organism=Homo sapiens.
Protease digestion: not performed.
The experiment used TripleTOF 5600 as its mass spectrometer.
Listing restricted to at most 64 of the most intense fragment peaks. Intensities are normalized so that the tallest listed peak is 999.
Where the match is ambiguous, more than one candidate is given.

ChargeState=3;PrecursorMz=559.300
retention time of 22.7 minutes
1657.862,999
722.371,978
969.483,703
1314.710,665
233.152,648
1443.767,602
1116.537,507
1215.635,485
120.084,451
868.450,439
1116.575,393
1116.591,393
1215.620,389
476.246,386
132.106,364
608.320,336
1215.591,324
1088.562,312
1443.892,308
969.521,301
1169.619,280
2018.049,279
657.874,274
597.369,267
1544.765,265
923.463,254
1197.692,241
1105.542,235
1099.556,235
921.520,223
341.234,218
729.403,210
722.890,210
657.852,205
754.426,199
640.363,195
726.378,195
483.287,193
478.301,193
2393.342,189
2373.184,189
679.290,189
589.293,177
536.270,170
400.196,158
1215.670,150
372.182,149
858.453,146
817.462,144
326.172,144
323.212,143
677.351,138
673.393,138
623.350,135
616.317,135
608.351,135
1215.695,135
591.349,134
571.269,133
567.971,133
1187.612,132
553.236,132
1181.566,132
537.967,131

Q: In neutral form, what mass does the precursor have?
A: 1674.878 Da, found by subtracting 1.00728 from the m/z and multiplying the difference by 3.

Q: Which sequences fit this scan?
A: AIRHFENTFVVETL
Assignment confidence: 90%
Lower-ranked matches: none in contention

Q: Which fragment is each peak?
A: 233.15 [y2]; 341.23 [b3]; 868.45 [b7]; 969.48 [b8]; 1116.58 [b9]; 1215.62 [b10]; 608.32 [b10 2+]; 1314.71 [b11]; 657.85 [b11 2+]; 722.37 [b12 2+]; 1544.77 [b13]; 1181.57 [y10-NH3]; 476.25 [b8-H2O 2+]; 1088.56 [a9]

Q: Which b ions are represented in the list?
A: b3, b7, b8, b9, b10, b11, b12 and b13.